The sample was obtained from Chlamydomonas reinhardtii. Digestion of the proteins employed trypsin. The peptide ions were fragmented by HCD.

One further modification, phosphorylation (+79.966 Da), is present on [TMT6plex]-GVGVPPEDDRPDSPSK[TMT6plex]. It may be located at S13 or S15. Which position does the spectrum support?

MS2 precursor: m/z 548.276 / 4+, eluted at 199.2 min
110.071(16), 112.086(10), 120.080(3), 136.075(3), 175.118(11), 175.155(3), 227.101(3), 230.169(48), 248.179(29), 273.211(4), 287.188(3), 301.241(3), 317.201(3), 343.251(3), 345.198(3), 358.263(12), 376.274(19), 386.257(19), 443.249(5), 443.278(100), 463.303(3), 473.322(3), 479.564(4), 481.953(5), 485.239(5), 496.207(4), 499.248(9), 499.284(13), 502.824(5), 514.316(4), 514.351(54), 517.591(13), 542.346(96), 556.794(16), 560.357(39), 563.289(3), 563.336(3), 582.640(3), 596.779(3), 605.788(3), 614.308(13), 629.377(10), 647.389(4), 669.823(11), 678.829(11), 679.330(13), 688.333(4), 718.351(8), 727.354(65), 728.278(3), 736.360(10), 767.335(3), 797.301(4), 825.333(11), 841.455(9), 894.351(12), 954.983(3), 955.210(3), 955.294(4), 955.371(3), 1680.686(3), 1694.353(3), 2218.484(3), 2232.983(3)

S13 carries the modification: [TMT6plex]-GVGVPPEDDRPDS[Phospho]PSK[TMT6plex]. Agreement with y2 at 463.303 and y3 at 560.357 is found for S13 but not for S15.

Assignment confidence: 0.99
Identified fragments:
443.278 → b3
542.346 → b4
727.354 → y4
514.351 → a4
230.169 → cleaved tag
560.357 → y3
376.274 → y1
386.257 → b2
556.794 → y8-H3PO4++
499.284 → y7-H3PO4++
679.330 → y10-H3PO4++ iso1
614.308 → y9-H3PO4++
358.263 → a2
678.829 → y10-H3PO4++
629.377 → y4-H3PO4
112.086 → imm. R-NH3
841.455 → y6-H3PO4
287.188 → b1
605.788 → y8++
767.335 → y11-H2O++
463.303 → y2
596.779 → y8-H2O++
227.101 → internal PE